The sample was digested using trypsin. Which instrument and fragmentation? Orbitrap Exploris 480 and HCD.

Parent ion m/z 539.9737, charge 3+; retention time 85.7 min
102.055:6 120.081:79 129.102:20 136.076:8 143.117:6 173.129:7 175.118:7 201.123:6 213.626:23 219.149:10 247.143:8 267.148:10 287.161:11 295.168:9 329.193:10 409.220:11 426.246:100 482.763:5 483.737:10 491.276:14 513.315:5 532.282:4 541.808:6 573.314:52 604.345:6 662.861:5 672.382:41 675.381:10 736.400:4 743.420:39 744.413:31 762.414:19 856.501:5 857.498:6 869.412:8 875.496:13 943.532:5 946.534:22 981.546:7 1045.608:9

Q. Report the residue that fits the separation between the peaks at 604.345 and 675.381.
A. For a gap of 71.036, the match is alanine (A), with residue mass 71.037.

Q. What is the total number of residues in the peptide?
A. Number of residues: 16.

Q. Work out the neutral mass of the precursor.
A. The expression (m/z − 1.00728) × 3 evaluates to 1616.899 Da.

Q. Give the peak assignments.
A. 175.118 (y1), 329.193 (y3), 426.246 (y4), 213.626 (y4²⁺), 573.314 (y5), 287.161 (y5²⁺), 672.382 (y6), 743.420 (y7), 856.501 (y8), 943.532 (y9), 604.345 (b6), 675.381 (b7), 762.414 (b8), 875.496 (b9), 946.534 (b10), 1045.608 (b11), 409.220 (y4-NH3), 120.081 (b3-H2O²⁺), 173.129 (int SI-CO), 201.123 (int SI), 219.149 (int VF-CO), 247.143 (int VF)

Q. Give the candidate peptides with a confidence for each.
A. AKGFSIASLAVFPGPR - 98%

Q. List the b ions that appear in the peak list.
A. b6, b7, b8, b9, b10 and b11.

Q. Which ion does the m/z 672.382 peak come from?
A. m/z 672.382 is due to y6, that is, the last 6 residues (VFPGPR), charge 1+.

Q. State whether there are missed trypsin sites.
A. The missed-cleavage count is 1, with no cut after K2.

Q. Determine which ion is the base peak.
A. Ion: y4. m/z: 426.246. Corresponds to the last 4 residues (PGPR), charge 1+.